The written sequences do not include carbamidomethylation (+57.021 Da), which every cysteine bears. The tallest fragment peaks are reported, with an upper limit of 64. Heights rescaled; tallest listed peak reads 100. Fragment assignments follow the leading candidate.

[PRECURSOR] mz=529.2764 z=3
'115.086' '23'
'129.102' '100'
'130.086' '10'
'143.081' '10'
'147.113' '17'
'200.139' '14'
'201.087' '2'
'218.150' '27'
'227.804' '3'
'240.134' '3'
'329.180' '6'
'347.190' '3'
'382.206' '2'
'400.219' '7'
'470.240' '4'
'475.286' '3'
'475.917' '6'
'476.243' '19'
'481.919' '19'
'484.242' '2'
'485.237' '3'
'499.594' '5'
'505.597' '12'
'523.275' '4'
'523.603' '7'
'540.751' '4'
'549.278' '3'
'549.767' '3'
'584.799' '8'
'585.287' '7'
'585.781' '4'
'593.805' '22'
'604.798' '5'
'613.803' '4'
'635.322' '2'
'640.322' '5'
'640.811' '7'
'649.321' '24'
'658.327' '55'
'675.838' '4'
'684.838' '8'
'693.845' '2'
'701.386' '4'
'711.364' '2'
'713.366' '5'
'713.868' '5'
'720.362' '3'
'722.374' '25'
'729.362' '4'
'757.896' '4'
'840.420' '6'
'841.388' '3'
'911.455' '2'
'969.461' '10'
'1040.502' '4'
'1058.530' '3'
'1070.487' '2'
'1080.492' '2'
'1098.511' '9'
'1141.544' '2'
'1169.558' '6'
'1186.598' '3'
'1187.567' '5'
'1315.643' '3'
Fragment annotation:
* 147.113 = y1
* 218.150 = y2
* 347.190 = y3
* 475.286 = y4
* 701.386 = y6
* 1186.598 = y10
* 593.805 = y10^2
* 1315.643 = y11
* 658.327 = y11^2
* 722.374 = y12^2
* 481.919 = y12^3
* 757.896 = y13^2
* 505.597 = y13^3
* 143.081 = b2
* 400.219 = b4
* 684.838 = b12^2
* 720.362 = b13^2
* 129.102 = y1-18
* 130.086 = y1-17
* 200.139 = y2-18
* 329.180 = y3-18
* 584.799 = y10-18^2
* 585.287 = y10-17^2
* 649.321 = y11-18^2
* 713.366 = y12-18^2
* 713.868 = y12-17^2
* 382.206 = b4-18
* 675.838 = b12-18^2
* 115.086 = a2
* 523.275 = parent-18^3
* 523.603 = parent-17^3
* 201.087 = internal EA
* 484.242 = internal PEKE
Assignment: AAKEEAERPEKEAK
Estimated probability: 0.99
PTMs: none
Theoretical neutral mass: 1584.8107 Da
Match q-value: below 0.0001
Measured neutral mass: 1584.807 Da
Stretches of unproven order: E5-R8, P9-E10

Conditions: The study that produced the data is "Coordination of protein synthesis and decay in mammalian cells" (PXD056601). Organism: Mus musculus. For digestion, trypsin was used. Spectra were acquired by HCD fragmentation; the instrument was Orbitrap Exploris 480.